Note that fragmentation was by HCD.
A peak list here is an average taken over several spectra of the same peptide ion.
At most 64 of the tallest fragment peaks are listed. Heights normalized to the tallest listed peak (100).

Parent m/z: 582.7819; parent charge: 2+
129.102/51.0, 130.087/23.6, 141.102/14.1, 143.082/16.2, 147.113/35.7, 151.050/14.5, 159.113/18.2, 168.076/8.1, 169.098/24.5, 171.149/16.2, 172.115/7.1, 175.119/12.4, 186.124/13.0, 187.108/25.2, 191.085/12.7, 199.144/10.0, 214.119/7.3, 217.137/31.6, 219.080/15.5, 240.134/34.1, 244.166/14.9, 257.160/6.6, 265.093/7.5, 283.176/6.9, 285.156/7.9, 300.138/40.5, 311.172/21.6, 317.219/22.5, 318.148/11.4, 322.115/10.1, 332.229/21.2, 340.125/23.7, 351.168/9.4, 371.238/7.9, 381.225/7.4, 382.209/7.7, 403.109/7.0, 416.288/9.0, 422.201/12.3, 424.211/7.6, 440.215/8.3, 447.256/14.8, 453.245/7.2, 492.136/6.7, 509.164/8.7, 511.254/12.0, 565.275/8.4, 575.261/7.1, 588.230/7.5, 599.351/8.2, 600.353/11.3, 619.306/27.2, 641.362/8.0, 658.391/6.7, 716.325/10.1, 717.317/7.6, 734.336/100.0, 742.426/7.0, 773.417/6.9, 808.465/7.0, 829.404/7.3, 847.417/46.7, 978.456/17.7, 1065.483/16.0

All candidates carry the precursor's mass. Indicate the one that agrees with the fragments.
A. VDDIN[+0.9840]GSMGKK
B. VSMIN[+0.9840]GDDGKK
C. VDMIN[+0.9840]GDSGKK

Choose B, VSMIN[+0.9840]GDDGKK. Ion matches (b and y): 3 for A, 11 for B and 3 for C.

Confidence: 0.99
Labelled peaks: 147.113 [y1 +K], 332.229 [y3 +GK], 447.256 [y4 +D], 619.306 [y6 +GD], 734.336 [y7 +N[+0.9840]], 847.417 [y8 +I], 424.211 [y8²⁺], 978.456 [y9 +M], 1065.483 [y10 +S], 187.108 [b2 +VS], 318.148 [b3 +M], 129.102 [y1-H2O], 130.087 [y1-NH3], 716.325 [y7-H2O], 829.404 [y8-H2O], 169.098 [b2-H2O], 300.138 [b3-H2O], 159.113 [a2], 186.124 [internal GK], 191.085 [internal SM-CO], 219.080 [internal SM], 403.109 [internal N[+0.9840]GDD], 717.317 [y7-H2O M+1]